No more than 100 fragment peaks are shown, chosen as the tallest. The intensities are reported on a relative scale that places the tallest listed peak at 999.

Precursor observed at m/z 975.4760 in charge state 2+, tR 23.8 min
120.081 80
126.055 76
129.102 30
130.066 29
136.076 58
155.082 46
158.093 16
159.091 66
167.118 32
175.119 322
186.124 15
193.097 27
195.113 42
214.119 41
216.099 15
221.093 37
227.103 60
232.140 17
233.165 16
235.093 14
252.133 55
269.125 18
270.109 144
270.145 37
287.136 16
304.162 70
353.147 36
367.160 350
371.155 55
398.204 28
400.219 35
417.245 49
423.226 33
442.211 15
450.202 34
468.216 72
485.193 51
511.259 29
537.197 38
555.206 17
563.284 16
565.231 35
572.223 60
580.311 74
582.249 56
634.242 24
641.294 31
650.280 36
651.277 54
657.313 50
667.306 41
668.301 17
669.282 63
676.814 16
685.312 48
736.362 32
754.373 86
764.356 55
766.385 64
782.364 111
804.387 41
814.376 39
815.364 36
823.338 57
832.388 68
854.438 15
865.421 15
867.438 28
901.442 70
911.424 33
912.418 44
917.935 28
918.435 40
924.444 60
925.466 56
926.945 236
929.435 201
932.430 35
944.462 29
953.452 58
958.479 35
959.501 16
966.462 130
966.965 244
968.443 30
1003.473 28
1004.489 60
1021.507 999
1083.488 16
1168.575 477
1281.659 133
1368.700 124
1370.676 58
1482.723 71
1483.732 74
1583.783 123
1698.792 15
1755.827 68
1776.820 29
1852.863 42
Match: PPGDTNSLFPGTWYLER - very high, 99%
Modified residues: none | Chemical formula: C90H128N22O27 | Matched intensity: 76% | Bonds covered: 16 of 16 | Organism: Homo sapiens | Observed mass: 1948.937 Da | Order taken from the database: none
Ions assigned:
120.081: Imm-F
136.076: Imm-Y
155.082: int(PG)
158.093: y1-NH3
159.091: Imm-W
167.118: a2
175.119: y1
195.113: b2
216.099: int(TN)
252.133: b3
270.109: int(PGD)
287.136: y2-NH3
304.162: y2
367.160: b4
371.155: int(PGDT)
400.219: y3-NH3
417.245: y3
450.202: b5-H2O
511.259: y8 2+
563.284: y4-NH3
565.231: b6-NH3
580.311: y4
582.249: b6
651.277: b7-H2O
669.282: b7
754.373: a8
764.356: b8-H2O
766.385: y5
782.364: b8
867.438: y6
901.442: a9
911.424: b9-H2O
912.418: b9-NH3
917.935: y16-H2O 2+
918.435: y16-NH3 2+
924.444: y7
926.945: y16 2+
929.435: b9
966.462: precursor-H2O 2+
966.965: precursor-NH3 2+
1004.489: y8-NH3
1021.507: y8
1168.575: y9
1281.659: y10
1368.700: y11
1482.723: y12
1483.732: y12 isotope
1583.783: y13
1698.792: y14
1755.827: y15
1852.863: y16

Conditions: Sampled organism(s): Homo sapiens. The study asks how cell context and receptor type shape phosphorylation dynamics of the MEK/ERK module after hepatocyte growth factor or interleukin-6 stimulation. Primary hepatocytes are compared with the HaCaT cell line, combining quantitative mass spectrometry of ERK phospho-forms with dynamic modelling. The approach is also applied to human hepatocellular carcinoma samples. Method used for fragmentation: HCD.